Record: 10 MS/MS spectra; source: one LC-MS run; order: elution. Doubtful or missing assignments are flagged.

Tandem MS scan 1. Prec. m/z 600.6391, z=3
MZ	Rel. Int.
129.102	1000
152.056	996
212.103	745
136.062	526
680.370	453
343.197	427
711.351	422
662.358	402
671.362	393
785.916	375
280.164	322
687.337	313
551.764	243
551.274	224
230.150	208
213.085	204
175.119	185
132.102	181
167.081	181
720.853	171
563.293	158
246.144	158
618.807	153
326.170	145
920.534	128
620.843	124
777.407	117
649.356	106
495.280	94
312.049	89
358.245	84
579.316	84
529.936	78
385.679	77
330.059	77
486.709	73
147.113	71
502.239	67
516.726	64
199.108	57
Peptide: KTKPPRPDS(ph)PATTPNI (confidence 0.95)
Protein match: ETS-related transcription factor Elf-1 (ELF1, P32519) | Observed mass: 1798.895 Da
Peak identities: {"y1+": 132.102, "b2+": 230.150, "y2+": 246.144, "y3-NH3+": 326.170, "y3+": 343.197, "b3+": 358.245, "b9-H3PO4++": 495.280, "int PPRPD": 563.293, "b13-H3PO4++": 680.370, "b13-NH3++": 720.853, "b15-H3PO4++": 785.916, "b8+": 920.534}

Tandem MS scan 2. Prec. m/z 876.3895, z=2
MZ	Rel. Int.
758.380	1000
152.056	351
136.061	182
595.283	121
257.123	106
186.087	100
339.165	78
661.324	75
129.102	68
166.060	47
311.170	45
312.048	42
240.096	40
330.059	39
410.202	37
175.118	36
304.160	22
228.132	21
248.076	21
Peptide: QGAVANANST(ph)PPPYER (confidence 0.60) or QGAVANANS(ph)TPPPYER (confidence 0.30)
Same sequence; the site is what is uncertain.
Protein match: RNA-binding protein 14 (RBM14, Q96PK6) | Observed mass: 1750.764 Da
Peak identities (top candidate): {"y1+": 175.118, "b2+": 186.087, "int GAV": 228.132, "b3-NH3+": 240.096, "b3+": 257.123, "y2+": 304.160, "b4-NH3+": 339.165, "b5-NH3+": 410.202, "b7-NH3+": 595.283, "y5+": 661.324, "y6+": 758.380}

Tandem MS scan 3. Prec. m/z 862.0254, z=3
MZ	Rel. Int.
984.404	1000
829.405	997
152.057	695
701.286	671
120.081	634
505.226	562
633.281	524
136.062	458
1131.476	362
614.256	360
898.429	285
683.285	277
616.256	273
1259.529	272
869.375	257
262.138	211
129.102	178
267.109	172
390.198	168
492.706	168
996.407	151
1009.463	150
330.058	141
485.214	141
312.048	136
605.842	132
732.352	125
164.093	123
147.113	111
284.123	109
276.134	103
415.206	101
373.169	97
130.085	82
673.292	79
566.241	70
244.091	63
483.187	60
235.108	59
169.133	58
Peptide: AFEHESPADFQNSQS(ph)PVQDQDK (confidence 0.98)
Protein match: RNA-binding protein 6 (RBM6, P78332) | Observed mass: 2583.054 Da
Peak identities: {"F immonium": 120.081, "y1-H2O+": 129.102, "y1-NH3+": 130.085, "y1+": 147.113, "int QD": 244.091, "y2+": 262.138, "int EH": 267.109, "int FQ": 276.134, "int PAD": 284.123, "y3-NH3+": 373.169, "y3+": 390.198, "y7++": 415.206, "int EHES": 483.187, "b4+": 485.214, "b9++": 492.706, "y4+": 505.226, "b10++": 566.241, "b5+": 614.256, "y5-NH3+": 616.256, "y5+": 633.281, "a6+": 673.292, "b6-H2O+": 683.285, "b6+": 701.286, "y6+": 732.352, "y7+": 829.405, "b8+": 869.375, "y8-H3PO4+": 898.429, "b9+": 984.404, "y8+": 996.407, "b10+": 1131.476, "b11+": 1259.529}

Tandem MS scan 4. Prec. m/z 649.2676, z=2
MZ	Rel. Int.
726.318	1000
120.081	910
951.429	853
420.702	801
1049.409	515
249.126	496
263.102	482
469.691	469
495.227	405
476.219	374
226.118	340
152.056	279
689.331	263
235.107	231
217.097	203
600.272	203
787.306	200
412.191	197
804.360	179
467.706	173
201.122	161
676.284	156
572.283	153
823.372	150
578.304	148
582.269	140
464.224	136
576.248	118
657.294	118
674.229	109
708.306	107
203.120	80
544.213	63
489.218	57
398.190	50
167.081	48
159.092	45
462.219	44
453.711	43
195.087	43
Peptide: FDLSHGS(ph)PQMV (confidence 0.99)
Protein match: Kinase suppressor of Ras 1 (KSR1, Q8IVT5) | Observed mass: 1296.521 Da
Peak identities: {"F immonium": 120.081, "int HG": 195.087, "int LS": 201.122, "int PQ": 226.118, "a2+": 235.107, "y2+": 249.126, "b2+": 263.102, "b8-H3PO4++": 412.191, "b9-H3PO4++": 476.219, "a5+": 572.283, "b5-H2O+": 582.269, "b5+": 600.272, "b6+": 657.294, "b7-H3PO4+": 726.318, "b8-H3PO4+": 823.372, "b9-H3PO4+": 951.429, "b9+": 1049.409}

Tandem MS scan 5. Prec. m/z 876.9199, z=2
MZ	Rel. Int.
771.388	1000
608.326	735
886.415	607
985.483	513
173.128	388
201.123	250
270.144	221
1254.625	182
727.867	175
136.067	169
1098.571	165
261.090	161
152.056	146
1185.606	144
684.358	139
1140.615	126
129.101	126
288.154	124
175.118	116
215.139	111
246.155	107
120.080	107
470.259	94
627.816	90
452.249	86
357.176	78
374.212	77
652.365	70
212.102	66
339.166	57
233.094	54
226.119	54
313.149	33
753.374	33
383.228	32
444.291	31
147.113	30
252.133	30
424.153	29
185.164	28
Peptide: TVSLS(ph)SLVDYPHQAR (confidence 0.98)
Protein match: Rho GTPase-activating protein 45 (ARHGAP45, Q92619) | Observed mass: 1751.825 Da
Peak identities: {"a2+": 173.128, "y1+": 175.118, "b2+": 201.123, "y2+": 246.155, "b3-H2O+": 270.144, "b3+": 288.154, "y3+": 374.212, "b4-H2O+": 383.228, "b5-H3PO4+": 470.259, "y5+": 608.326, "y11-H3PO4++": 627.816, "y12-H3PO4++": 684.358, "y13-H3PO4++": 727.867, "y6+": 771.388, "y7+": 886.415, "y8+": 985.483, "y9+": 1098.571, "y10+": 1185.606, "y11-H3PO4+": 1254.625}

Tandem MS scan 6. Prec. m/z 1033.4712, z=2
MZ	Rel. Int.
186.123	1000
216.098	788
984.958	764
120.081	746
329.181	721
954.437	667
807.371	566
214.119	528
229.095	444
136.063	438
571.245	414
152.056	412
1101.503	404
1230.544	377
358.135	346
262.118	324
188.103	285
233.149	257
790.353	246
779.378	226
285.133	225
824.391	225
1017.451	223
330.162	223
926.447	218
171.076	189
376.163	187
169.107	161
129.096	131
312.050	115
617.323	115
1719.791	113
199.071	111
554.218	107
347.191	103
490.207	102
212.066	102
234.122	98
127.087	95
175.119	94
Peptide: NVNNEVHFFENNNFNTI (confidence 0.99)
Protein match: Eukaryotic translation initiation factor 2A (EIF2A, Q9BY44) | Observed mass: 2064.928 Da
Peak identities: {"F immonium": 120.081, "a2+": 186.123, "int NT-CO": 188.103, "b2+": 214.119, "int NT": 216.098, "y2+": 233.149, "int NF-CO": 234.122, "int NF": 262.118, "int HF": 285.133, "y3-H2O+": 329.181, "y3-NH3+": 330.162, "y3+": 347.191, "int NNE": 358.135, "int NNF": 376.163, "b5-NH3+": 554.218, "b5+": 571.245, "a7+": 779.378, "b7-NH3+": 790.353, "b7+": 807.371, "a8+": 926.447, "b8+": 954.437, "b9+": 1101.503, "b10+": 1230.544}

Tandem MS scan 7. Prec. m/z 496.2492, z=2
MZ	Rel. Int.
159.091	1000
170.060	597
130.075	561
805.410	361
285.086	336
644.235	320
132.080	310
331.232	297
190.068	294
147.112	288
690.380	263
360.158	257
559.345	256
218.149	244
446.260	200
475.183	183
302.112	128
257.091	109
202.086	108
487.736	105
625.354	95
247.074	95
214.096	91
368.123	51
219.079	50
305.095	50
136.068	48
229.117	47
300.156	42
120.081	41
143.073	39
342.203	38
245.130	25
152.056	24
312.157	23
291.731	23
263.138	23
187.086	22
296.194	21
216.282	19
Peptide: WDMLDLAK (confidence 0.99)
Protein match: Nuclear autoantigenic sperm protein (NASP, P49321) | Observed mass: 990.484 Da
Peak identities: {"y1+": 147.112, "W immonium": 159.091, "y2+": 218.149, "int DM-CO": 219.079, "int LD": 229.117, "int ML": 245.130, "int DM": 247.074, "int DLA": 300.156, "b2+": 302.112, "y3+": 331.232, "int LDL": 342.203, "int DML": 360.158, "y4+": 446.260, "int DMLD": 475.183, "prec-NH3++": 487.736, "y5+": 559.345, "y6+": 690.380, "y7+": 805.410}

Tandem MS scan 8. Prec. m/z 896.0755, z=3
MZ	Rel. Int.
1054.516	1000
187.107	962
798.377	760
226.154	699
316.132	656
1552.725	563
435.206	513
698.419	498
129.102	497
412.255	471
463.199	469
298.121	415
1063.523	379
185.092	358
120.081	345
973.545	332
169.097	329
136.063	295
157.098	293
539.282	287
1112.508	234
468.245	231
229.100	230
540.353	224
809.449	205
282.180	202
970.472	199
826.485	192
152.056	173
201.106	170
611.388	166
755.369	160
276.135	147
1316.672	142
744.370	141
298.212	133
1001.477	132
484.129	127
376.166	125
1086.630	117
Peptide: SPMFPALGEAS(ph)SDDDLFQSAKPKPA (confidence 0.50) or SPMFPALGEASS(ph)DDDLFQSAKPKPA (confidence 0.45)
Same sequence; the site is what is uncertain.
Observed mass: 2685.205 Da
Peak identities (top candidate): {"F immonium": 120.081, "a2+": 157.098, "y2-H2O+": 169.097, "b2+": 185.092, "y2+": 187.107, "int PM-CO": 201.106, "int KP": 226.154, "int PM": 229.100, "int FQ": 276.135, "int PAL": 282.180, "b3-H2O+": 298.121, "b3+": 316.132, "int PMF": 376.166, "y4+": 412.255, "a4+": 435.206, "b4+": 463.199, "int PALGE": 468.245, "int PALGEA": 539.282, "y5+": 540.353, "y6+": 611.388, "y7+": 698.419, "b7+": 744.370, "y8-NH3+": 809.449, "y8+": 826.485, "y9+": 973.545, "b10+": 1001.477, "y21-H3PO4++": 1063.523, "y10+": 1086.630, "y21++": 1112.508, "y12+": 1316.672}

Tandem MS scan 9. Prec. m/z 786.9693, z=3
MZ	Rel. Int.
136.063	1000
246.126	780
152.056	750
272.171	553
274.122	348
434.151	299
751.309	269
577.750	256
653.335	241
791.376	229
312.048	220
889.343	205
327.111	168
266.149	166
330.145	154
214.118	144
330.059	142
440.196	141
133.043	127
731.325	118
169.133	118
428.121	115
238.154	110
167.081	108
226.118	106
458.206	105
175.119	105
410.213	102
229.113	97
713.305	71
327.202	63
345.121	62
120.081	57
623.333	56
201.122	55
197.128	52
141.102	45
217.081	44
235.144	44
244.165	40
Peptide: C(cam)IC(cam)PSLPYS(ph)PVSS(ph)PQSS(ph)PR (confidence 0.35) or C(cam)IC(cam)PSLPYSPVS(ph)S(ph)PQSS(ph)PR (confidence 0.15) or C(cam)IC(cam)PSLPYS(ph)PVS(ph)SPQSS(ph)PR (confidence 0.10) or C(cam)IC(cam)PSLPY(ph)SPVSS(ph)PQSS(ph)PR (confidence 0.10)
Same sequence; the site is what is uncertain.
Observed mass: 2357.886 Da
Peak identities (top candidate): {"a1+": 133.043, "y1+": 175.119, "a2+": 246.126, "y2+": 272.171, "b2+": 274.122, "int C(cam)PS-H2O": 327.111, "int C(cam)PS": 345.121, "int PYS(ph)": 428.121, "b3+": 434.151, "int IC(cam)PS": 458.206, "y6-H3PO4+": 653.335, "b6-H2O+": 713.305, "b6+": 731.325, "y6+": 751.309}

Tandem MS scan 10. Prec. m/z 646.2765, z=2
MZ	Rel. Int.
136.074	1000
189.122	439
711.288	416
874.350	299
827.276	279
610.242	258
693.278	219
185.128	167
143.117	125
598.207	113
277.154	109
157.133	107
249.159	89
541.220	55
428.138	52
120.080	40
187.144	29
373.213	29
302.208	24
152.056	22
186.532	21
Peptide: TSS(ph)EDNLYLAV (confidence 0.25) or TS(ph)SEDNLYLAV (confidence 0.20) or T(ph)SSEDNLYLAV (confidence 0.05)
Same sequence; the site is what is uncertain.
Observed mass: 1290.538 Da
Peak identities (top candidate): {"Y immonium": 136.074, "int LA-CO": 157.133, "int LA": 185.128, "y2+": 189.122, "int LY-CO": 249.159, "int LY": 277.154, "y3+": 302.208, "b7+": 827.276}

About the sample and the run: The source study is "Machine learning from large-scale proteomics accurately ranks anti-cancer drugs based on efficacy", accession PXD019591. The specimen is from Homo sapiens. Proteomic and phosphoproteomic profiling of a panel of AML, esophageal and hepatocellular carcinoma cell lines, each grown in three independent cultures, to train a machine learning model that ranks anti-cancer drugs by efficacy. Runs are basal profiles without drug treatment. Urea lysis, trypsin digestion, Oasis HLB desalting, TiO2 phosphopeptide enrichment; LC-MS/MS on Dionex UltiMate 3000 with Q Exactive Plus, 60 min gradient, data-dependent HCD acquisition. For digestion, trypsin was used. Instrument of acquisition: Q Exactive Plus.